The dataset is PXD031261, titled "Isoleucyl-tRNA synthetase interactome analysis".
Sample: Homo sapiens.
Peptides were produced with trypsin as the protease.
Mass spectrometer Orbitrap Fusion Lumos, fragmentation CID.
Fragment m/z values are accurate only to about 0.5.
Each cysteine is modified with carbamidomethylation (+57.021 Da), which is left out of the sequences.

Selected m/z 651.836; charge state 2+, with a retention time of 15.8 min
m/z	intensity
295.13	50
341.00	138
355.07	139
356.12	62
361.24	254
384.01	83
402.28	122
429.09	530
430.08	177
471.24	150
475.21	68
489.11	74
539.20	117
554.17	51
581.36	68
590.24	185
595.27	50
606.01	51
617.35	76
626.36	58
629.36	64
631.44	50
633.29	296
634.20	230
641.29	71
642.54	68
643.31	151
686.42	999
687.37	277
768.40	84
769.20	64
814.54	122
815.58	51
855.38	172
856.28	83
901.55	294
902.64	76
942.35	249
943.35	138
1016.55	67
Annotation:
361.24 y3
686.42 y6
814.54 y7
901.55 y8
1016.55 y9
402.28 b5
489.11 b6
617.35 b7
942.35 b10
471.24 b6-18
687.37 y6 M+1
815.58 y7 M+1
902.64 y8 M+1
943.35 b10 M+1
Match: AGSADSKPIDVSR
Assignment confidence: 90%
Competing matches: n/a
Molecular formula: C53H91N17O21
Calculated mass: 1301.6575 Da
Share of listed intensity explained: 48%
Backbone bonds with an ion: 5 of 12
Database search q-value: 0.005
Source protein: Aminoacyl tRNA synthase complex-interacting multifunctional protein 1 (AIMP1, Q12904)
Location: 142-154
Observed mass: 1301.657 Da